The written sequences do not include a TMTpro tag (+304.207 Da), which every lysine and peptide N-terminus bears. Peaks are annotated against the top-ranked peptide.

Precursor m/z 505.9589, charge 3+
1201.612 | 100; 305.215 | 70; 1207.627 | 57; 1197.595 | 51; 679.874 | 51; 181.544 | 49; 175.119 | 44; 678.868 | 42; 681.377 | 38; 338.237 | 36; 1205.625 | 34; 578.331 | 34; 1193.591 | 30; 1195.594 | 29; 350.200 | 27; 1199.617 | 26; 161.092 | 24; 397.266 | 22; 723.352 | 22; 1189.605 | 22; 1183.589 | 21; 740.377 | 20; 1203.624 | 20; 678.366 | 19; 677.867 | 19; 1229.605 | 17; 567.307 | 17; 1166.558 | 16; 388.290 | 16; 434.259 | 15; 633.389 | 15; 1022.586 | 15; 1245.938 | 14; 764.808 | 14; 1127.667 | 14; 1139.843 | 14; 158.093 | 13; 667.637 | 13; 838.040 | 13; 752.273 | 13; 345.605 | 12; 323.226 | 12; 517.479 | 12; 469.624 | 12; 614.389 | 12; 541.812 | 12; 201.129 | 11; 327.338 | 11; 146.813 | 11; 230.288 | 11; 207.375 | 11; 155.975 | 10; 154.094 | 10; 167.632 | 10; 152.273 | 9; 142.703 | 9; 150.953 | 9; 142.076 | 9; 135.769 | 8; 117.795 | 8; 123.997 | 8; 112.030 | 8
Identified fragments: 175.119 is y1 +R | 397.266 is y4^2 +KVS | 541.812 is y7^2 +SSD | 434.259 is b1 +E | 723.352 is b4 +SSD | 578.331 is b5^2 +K | 158.093 is y1-NH3 | 305.215 is cleaved tag
Match: ESSDKVSR
How sure: good, 90%
Elemental formula: C51[13C]14H112N14[15N]4O22
Theoretical neutral mass: 1514.8550 Da
Neutral mass: 1514.855 Da

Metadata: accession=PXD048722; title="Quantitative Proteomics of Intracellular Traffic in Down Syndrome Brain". organism=Mus musculus. Conditions of this sample: strain: Ts65Dn x B6C3F1 offspring; material: cerebral cortex synaptic fraction; extract: Triton-insoluble synaptic fraction. Enzymatic digestion was performed using trypsin. Measurements were performed with Orbitrap Fusion as the instrument.